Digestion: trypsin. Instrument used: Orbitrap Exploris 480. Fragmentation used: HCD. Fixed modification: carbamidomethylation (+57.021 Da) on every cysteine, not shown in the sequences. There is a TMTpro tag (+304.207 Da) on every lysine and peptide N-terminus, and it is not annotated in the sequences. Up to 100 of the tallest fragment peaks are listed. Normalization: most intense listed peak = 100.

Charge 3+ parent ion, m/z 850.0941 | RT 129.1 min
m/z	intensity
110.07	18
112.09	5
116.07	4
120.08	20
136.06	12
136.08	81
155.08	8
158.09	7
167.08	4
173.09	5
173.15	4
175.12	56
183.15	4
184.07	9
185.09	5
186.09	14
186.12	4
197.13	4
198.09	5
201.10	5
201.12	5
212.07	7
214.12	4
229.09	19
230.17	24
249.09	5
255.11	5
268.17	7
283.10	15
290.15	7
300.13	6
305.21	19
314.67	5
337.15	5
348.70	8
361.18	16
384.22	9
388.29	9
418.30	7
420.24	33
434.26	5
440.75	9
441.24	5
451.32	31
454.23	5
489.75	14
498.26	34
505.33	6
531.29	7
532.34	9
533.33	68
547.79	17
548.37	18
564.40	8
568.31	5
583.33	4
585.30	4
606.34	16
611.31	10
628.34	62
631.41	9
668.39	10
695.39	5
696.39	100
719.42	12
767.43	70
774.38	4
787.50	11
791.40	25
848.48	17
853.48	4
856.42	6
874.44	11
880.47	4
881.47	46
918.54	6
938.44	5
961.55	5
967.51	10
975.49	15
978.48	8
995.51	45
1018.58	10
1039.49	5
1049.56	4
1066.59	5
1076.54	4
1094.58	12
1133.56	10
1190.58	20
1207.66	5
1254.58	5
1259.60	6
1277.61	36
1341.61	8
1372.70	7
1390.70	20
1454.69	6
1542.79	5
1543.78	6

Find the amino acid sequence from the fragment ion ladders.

Converting the precursor at m/z 850.0941 (3+) to neutral mass gives 2547.260 Da.

y series (read from the C-terminus; start 19.018, water plus a proton):
y1 175.12: +156.10 = R
y2 290.15: +115.03 = D
y3 361.18: +71.03 = A
y5 531.29: +170.11 = a gap (could be A + V, or G + L/I, in either order)
y6 628.34: +97.05 = P
y7 791.40: +163.06 = Y
y8 938.44: +147.04 = M(+15.99)
y9 1039.49: +101.05 = T
y? 1254.58: +215.09 = a gap (could be N + T, or Q + S, in either order)
y? 1341.61: +87.03 = S
y? 1454.69: +113.08 = L/I
MH+ minus the last y ion: 1093.58 = a stretch that the mass alone does not identify

Series: b; read from: N-terminus; start: a proton (1.007):
b1 420.24: +419.23 = D with the terminal +304.21
b2 533.33: +113.09 = L/I
b3 696.39: +163.06 = Y
b4 767.43: +71.04 = A
b5 881.47: +114.04 = N
b6 995.51: +114.04 = N
b7 1094.58: +99.07 = V
b8 1207.66: +113.08 = L/I

What the steps support is DLYANNVLS{215.09}TM(+15.99)YP{170.11}ADR; they leave the rest open. Mass does not tell L from I, so L stands for either.

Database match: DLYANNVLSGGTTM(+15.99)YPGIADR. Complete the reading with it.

GGT weighs 215.091, for the gap of 215.09.
GI weighs 170.106, for the gap of 170.11.
Whole peptide: calculated 2547.260 Da, measured 2547.260.

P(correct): 0.99
Peak annotations:
175.12 y1
290.15 y2
361.18 y3
531.29 y5
628.34 y6
314.67 y6(2+)
791.40 y7
938.44 y8
1039.49 y9
1254.58 y12
1341.61 y13
1454.69 y14
420.24 b1
533.33 b2
696.39 b3
767.43 b4
881.47 b5
995.51 b6
1094.58 b7
1207.66 b8
158.09 y1-NH3
611.31 y6-NH3
774.38 y7-NH3
874.44 y8-CH4SO
975.49 y9-CH4SO
1133.56 y11-CH4SO
1190.58 y12-CH4SO
1277.61 y13-CH4SO
1390.70 y14-CH4SO
978.48 b6-NH3
505.33 a2
668.39 a3
853.48 a5
967.51 a6
1066.59 a7
155.08 int PG
186.09 int AN
186.12 int NV-CO
201.10 int NN-CO
201.12 int LS
214.12 int NV
229.09 int NN
249.09 int TM(+15.99)
268.17 int PGI
300.13 int ANN
454.23 int PGIAD
112.09 imm R-NH3
136.08 imm Y
305.21 whole tag